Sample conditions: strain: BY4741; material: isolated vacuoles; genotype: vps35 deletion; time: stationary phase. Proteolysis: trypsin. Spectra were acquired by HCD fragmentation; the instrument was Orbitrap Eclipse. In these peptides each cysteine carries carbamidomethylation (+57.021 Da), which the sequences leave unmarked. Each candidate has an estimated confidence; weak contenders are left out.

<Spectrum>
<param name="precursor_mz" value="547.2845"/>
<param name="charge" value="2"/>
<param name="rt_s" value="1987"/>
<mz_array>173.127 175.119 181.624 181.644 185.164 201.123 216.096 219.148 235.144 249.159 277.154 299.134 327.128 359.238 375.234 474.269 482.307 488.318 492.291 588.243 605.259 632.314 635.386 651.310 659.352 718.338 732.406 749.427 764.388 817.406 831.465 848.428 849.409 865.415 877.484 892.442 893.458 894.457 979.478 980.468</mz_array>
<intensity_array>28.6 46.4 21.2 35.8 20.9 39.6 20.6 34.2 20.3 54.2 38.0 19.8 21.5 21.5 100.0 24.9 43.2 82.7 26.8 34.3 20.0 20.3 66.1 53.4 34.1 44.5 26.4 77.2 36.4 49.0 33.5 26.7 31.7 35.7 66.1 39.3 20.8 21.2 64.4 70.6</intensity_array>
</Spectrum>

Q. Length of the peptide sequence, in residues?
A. The peptide is 10 residues long.

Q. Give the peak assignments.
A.
- y(1) +R, 175.119
- y(3) +SI, 375.234
- y(4) +I, 488.318
- y(5) +F, 635.386
- y(6) +N, 749.427
- y(8) +GA, 877.484
- y(6)-NH3, 732.406
- b(4)-H2O, 327.128
- b(6)-H2O, 588.243
- int(SGA), 216.096

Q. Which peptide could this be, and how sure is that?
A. ESGANFISIR - near certain

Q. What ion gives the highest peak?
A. The ion observed at m/z 375.234 is y(3). It represents the last 3 residues (SIR), charge 1+.